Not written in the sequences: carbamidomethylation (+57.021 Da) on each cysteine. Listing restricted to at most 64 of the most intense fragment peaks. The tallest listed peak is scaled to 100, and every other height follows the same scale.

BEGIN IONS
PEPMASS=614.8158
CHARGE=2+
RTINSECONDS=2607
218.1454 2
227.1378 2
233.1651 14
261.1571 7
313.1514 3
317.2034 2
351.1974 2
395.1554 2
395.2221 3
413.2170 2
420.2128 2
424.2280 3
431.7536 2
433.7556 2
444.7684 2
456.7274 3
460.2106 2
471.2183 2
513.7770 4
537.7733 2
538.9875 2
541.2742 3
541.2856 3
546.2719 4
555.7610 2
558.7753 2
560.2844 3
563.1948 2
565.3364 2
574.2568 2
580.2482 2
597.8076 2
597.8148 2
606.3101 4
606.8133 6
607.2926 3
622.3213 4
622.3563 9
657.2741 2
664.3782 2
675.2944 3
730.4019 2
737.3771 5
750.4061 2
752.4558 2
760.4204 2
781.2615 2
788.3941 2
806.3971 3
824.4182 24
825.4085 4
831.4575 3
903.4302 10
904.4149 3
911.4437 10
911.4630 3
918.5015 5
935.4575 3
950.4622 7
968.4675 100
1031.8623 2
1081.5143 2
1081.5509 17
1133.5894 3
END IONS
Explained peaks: y3 +TFK = 395.22; y5 +GL = 565.34; y6 +G = 622.36; y7 +D = 737.38; y8 +S = 824.42; y9 +S = 911.44; y10 +G = 968.47; y11 +L = 1081.55; y11²⁺ = 541.27; b2 +FL = 261.16; b10 = 935.46; y8-H2O = 806.40; y10-H2O = 950.46; a2 = 233.17; prec-NH3²⁺ = 606.31; prec-NH3²⁺ iso1 = 606.81
Top hit: FLGSSDGGLTFK
ID confidence: 0.99
Mass error: +2.8 ppm
Bond coverage: 9 of 11
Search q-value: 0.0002
Source protein: Uncharacterized protein (NEF87_004486, A0ABY6HXW5)
Organism: Candidatus Lokiarchaeum
Order not shown by the fragments: G8-L9, F11-K12

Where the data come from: organism=Candidatus Lokiarchaeum ossiferum. The sample: material: formaldehyde-crosslinked cell lysate; treatment: anti-Lokiactin antibody pull-down; extract: immunoprecipitation, on-bead digest. Proteins were proteolysed with trypsin. Data acquired on timsTOF HT.